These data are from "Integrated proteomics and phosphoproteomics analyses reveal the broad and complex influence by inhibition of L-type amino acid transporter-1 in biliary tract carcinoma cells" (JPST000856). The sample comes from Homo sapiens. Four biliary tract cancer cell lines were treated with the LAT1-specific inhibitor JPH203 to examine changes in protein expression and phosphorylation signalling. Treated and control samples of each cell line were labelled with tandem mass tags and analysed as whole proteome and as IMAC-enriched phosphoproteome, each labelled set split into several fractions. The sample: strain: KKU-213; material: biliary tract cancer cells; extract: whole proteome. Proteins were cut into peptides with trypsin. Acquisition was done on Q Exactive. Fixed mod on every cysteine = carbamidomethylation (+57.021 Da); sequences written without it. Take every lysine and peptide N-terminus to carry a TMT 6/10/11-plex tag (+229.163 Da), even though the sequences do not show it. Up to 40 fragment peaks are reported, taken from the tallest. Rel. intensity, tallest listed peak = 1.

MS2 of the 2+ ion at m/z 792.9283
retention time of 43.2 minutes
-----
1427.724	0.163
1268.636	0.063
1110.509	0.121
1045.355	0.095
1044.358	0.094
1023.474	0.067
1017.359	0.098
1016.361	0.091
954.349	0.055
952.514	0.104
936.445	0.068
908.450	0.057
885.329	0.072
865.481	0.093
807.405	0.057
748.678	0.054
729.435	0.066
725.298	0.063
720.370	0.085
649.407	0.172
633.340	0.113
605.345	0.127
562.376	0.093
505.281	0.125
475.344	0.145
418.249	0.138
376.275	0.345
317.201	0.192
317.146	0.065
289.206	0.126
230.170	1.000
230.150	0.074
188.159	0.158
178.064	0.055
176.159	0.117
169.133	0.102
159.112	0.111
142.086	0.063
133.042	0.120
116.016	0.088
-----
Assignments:
230.170  whole tag
289.206  a1
317.146  int(TSQ)
317.201  b1
376.275  y1
418.249  b2
475.344  y2
505.281  b3
562.376  y3
605.345  a4
633.340  b4
649.407  y4
720.370  b5
807.405  b6
865.481  y6
908.450  a7
936.445  b7
952.514  y7
1023.474  b8
1110.509  b9
Suggested sequence: STSQSSESSVK, 99%
PTMs: only the fixed ones | Formula: C59[13C]8H115N15[15N]2O26 | Theoretical neutral mass: 1583.8408 Da | Mass error: +0.8 ppm | Cleavages seen: 10 of 10 | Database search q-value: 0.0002 | Source protein: CDKN2A-interacting protein (CDKN2AIP, Q9NXV6) | Location: 413-423 | Organism: Homo sapiens | Precursor neutral mass: 1583.842 Da | Stretches of unproven order: none